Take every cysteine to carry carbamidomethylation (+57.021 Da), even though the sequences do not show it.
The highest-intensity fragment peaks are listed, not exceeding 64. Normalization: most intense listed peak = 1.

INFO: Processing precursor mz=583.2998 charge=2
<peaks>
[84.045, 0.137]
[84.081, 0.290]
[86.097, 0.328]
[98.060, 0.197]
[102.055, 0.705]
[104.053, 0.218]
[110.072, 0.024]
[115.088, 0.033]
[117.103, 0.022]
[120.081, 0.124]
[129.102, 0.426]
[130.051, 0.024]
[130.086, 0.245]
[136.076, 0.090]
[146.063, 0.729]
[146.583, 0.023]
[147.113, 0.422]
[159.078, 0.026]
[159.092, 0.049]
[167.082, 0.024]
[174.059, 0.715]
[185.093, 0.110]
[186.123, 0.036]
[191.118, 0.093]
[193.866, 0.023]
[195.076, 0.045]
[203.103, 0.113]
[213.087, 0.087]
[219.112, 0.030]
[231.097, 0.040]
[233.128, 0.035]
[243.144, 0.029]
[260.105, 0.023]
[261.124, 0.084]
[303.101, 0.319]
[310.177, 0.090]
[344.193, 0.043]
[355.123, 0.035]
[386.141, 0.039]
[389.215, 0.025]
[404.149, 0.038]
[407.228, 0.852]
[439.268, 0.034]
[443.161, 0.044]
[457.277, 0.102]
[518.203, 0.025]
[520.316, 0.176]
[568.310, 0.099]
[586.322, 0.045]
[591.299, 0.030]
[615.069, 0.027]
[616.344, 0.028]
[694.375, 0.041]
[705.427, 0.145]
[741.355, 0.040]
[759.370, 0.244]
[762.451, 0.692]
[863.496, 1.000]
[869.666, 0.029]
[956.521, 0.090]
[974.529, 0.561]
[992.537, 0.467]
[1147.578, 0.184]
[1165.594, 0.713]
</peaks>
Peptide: [Acetyl]-METGGKLPYK, 99%
Mods: acetylation on the N-terminus | Precursor error: +0.1 ppm | Share of listed intensity explained: 86% | Protein's organism: Nematostella vectensis | Neutral mass: 1164.585 Da | Order taken from the database: G5-K6
Labelled peaks:
84.045,imm. E-H2O
84.081,imm. K-NH3
86.097,imm. L/I
102.055,imm. E
104.053,imm. M
129.102,y1-H2O
130.086,y1-NH3
136.076,imm. Y
146.063,a1
147.113,y1
159.078,internal-TG
174.059,b1
186.123,internal-GK
203.103,internal-ET-CO
213.087,internal-ET-H2O
231.097,internal-ET
233.128,internal-PY-CO
243.144,internal-GGK
261.124,internal-PY
303.101,b2
310.177,y2
344.193,internal-TGGK
386.141,b3-H2O
389.215,y3-H2O
404.149,b3
407.228,y3
443.161,b4-H2O
520.316,y4
705.427,y6
741.355,b7-H2O
759.370,b7
762.451,y7
863.496,y8
974.529,y9-H2O
992.537,y9
1165.594,prec

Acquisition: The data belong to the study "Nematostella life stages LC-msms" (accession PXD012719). Derived from Nematostella vectensis. The sample was digested using trypsin. Measured on Q Exactive. The peak lists were processed by MaxQuant, which moves fragments of known charge to their 1+ m/z.